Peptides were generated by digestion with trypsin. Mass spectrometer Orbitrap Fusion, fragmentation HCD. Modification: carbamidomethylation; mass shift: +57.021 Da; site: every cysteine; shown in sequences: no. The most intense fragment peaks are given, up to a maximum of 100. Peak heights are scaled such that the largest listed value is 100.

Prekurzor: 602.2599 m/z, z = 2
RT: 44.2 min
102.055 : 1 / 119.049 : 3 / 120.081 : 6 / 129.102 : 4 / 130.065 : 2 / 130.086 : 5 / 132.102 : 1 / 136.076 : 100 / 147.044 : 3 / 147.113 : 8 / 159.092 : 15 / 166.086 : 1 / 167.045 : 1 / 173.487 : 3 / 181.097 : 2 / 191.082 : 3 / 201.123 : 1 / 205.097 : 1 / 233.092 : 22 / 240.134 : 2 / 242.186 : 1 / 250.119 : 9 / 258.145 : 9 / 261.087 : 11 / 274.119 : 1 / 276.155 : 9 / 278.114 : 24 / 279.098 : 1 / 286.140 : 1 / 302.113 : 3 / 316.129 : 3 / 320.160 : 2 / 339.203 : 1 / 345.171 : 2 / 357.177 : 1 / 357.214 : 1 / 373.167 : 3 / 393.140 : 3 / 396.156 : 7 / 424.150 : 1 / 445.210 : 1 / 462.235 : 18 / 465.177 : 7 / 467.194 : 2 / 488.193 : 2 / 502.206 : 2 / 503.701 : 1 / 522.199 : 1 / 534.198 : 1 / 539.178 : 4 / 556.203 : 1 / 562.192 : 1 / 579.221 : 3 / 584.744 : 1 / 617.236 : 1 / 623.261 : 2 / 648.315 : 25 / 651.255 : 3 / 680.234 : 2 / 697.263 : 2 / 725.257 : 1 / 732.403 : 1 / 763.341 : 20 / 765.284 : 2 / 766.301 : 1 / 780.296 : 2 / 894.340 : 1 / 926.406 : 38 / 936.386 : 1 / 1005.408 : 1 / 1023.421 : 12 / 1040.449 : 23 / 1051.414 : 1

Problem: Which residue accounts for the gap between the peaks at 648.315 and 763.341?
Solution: It works out to 115.026, which fits aspartate (D) (residue mass 115.027).

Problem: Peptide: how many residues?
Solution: 8 residues in total.

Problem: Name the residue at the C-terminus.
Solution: Lysine (K)

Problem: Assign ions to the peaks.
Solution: 136.076 Imm-Y, 926.406 y6, 648.315 y4, 278.114 b2, 1040.449 y7, 763.341 y5, 462.235 y3, 159.092 Imm-W, 1023.421 y7-NH3, 261.087 b2-NH3, 276.155 y2, 258.145 y2-H2O, 250.119 a2, 147.113 y1, 465.177 internal YDW, 130.086 y1-NH3, 129.102 y1-H2O, 539.178 b4-NH3, 651.255 internal YDWW, 316.129 internal WE, 373.167 y5-H2O^2, 302.113 internal DW, 393.140 internal NYD, 579.221 internal NYDW, 488.193 internal DWW, 502.206 internal WWE, 617.236 internal DWWE, 424.150 b3-NH3, 279.098 internal YD, 274.119 internal DW-CO, 725.257 b5-NH3, 445.210 y3-NH3, 102.055 Imm-E, 556.203 b4

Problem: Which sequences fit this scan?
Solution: YNYDWWEK 0.99

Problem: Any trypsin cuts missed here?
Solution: Missed cleavages: none.

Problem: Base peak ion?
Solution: The ion at m/z 136.076 is Imm-Y, corresponding to the immonium ion of tyrosine.

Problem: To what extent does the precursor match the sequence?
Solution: Theory gives m/z 602.2589; the error is then +1.6 ppm.